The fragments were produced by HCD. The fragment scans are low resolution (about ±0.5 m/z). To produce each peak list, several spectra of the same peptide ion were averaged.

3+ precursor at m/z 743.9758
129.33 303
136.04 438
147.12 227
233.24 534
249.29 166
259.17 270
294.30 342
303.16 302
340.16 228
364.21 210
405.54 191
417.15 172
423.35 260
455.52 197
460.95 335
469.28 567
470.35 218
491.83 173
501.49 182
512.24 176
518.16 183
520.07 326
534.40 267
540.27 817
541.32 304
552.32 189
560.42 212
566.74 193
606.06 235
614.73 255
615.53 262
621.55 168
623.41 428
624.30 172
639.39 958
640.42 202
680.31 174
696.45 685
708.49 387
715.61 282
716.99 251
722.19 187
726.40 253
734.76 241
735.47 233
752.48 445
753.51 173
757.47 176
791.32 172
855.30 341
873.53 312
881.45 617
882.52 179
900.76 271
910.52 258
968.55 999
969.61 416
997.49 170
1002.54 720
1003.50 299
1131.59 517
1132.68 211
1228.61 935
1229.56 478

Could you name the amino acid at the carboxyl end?
Lysine, symbol K.

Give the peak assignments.
ion	m/z
Y immonium	136.04
y1	147.12
y2	294.30
b3	340.16
y3	423.35
b4	469.28
b4+i	470.35
y4-H2O	534.40
b5	540.27
b5+i	541.32
y4	552.32
y9(2+)	566.74
y10-H2O(2+)	606.06
y10(2+)	614.73
y5	623.41
y5+i	624.30
b6	639.39
b6+i	640.42
b7	726.40
y6-NH3	735.47
y6	752.48
y6+i	753.51
b8	873.53
y7	881.45
y7+i	882.52
y8	968.55
y8+i	969.61
b9	1002.54
b9+i	1003.50
y9	1131.59
y9+i	1132.68
y10	1228.61
y10+i	1229.56

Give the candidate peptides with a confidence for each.
DSHEAVSM(+15.99)EPYSEEAEEFK, 0.99

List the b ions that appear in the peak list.
b3, b4, b5, b6, b7, b8 and b9.